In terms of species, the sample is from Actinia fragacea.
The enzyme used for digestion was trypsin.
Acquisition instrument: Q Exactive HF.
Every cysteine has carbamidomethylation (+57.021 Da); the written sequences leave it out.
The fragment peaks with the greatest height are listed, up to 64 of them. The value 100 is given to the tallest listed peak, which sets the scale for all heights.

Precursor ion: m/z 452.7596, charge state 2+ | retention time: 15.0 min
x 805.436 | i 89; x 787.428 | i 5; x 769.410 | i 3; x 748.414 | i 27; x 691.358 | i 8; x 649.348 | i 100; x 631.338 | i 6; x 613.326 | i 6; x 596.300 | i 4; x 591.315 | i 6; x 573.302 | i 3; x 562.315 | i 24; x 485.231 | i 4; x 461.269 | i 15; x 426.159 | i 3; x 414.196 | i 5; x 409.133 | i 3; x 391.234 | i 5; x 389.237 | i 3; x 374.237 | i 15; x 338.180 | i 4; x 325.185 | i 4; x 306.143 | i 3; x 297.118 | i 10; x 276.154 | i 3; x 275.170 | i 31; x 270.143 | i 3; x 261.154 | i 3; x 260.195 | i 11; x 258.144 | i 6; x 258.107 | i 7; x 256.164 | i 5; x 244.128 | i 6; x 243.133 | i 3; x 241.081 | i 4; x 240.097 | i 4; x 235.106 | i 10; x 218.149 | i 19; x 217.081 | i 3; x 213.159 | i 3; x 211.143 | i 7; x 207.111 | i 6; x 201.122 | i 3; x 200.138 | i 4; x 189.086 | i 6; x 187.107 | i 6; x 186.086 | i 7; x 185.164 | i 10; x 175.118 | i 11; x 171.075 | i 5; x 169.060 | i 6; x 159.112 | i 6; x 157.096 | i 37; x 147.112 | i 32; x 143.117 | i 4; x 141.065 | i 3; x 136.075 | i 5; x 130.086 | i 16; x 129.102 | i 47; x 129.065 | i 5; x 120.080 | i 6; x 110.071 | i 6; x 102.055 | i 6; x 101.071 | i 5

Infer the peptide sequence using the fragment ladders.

Precursor m/z 452.7596 at 2+ works out to 903.505 Da neutral mass.

We read the y series from the C-terminus, starting from water plus a proton (19.018):
y1 147.112: +128.094 = K
y2 218.149: +71.037 = A
y3 275.170: +57.021 = G
y4 374.237: +99.067 = V
y5 461.269: +87.032 = S
y6 562.315: +101.046 = T
y7 649.348: +87.033 = S
y8 748.414: +99.066 = V
y9 805.436: +57.022 = G
Gap from the last y ion to MH+: 99.08 = V

b ladder as read from the N-terminus, with a proton (1.007) as the base:
b(n) 157.096: +156.089 = possibly R, or G + V (order not shown)
b(n) 256.164: +99.068 = V

This spectrum was matched to VGVSTSVGAK, which has a computed mass of 903.503 Da.

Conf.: 0.99
Fragment assignments: 101.071 (int(GA-CO)), 129.065 (int(GA)), 129.102 (a(2)), 130.086 (y(1)-NH3), 147.112 (y(1)), 157.096 (b(2)), 159.112 (int(VS-CO)), 171.075 (int(ST-H2O)), 187.107 (int(VS)), 189.086 (int(ST)), 200.138 (y(2)-H2O), 201.122 (y(2)-NH3), 218.149 (y(2)), 244.128 (int(GVS)), 256.164 (b(3)), 258.144 (y(3)-NH3), 275.170 (y(3)), 325.185 (b(4)-H2O), 374.237 (y(4)), 461.269 (y(5)), 562.315 (y(6)), 631.338 (y(7)-H2O), 649.348 (y(7)), 748.414 (y(8)), 787.428 (y(9)-H2O), 805.436 (y(9))